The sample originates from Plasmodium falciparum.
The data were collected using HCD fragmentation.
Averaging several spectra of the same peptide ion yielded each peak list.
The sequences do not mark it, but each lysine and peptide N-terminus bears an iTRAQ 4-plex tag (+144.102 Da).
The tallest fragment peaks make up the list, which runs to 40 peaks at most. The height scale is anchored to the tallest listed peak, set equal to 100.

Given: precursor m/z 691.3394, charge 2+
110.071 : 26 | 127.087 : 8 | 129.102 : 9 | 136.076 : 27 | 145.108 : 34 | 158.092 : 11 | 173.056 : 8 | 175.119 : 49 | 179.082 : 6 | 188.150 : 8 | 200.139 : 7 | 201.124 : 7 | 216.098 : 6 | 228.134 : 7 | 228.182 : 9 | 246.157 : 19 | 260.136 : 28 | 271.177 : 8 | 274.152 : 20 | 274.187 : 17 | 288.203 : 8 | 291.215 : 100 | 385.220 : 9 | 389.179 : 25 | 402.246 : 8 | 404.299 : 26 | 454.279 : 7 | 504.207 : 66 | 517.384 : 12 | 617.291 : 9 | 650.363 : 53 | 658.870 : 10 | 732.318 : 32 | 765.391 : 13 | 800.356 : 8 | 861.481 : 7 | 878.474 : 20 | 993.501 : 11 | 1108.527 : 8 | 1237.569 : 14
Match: EDDIDFTNLR
Probability: 99%
Mods: only the fixed ones | Chemical formula: C56[13C]3H92N15[15N]O22 | Monoisotopic mass: 1380.6643 Da | Explained intensity: 55% | From protein: Uncharacterized protein PF3D7_1120000 (PF11_0207, Q8IIG7) | Organism: Plasmodium falciparum
Explained peaks: y1 = 175.12 | y2 = 288.20 | y3 = 402.25 | y5 = 650.36 | y6 = 765.39 | y7 = 878.47 | y8 = 993.50 | y9 = 1108.53 | b1 = 274.15 | b2 = 389.18 | b3 = 504.21 | b4 = 617.29 | b5 = 732.32 | y1-NH3 = 158.09 | y2-NH3 = 271.18 | y3-NH3 = 385.22 | a1 = 246.16 | internal NL-CO = 200.14 | internal TN = 216.10 | internal NL = 228.13 | whole tag = 145.11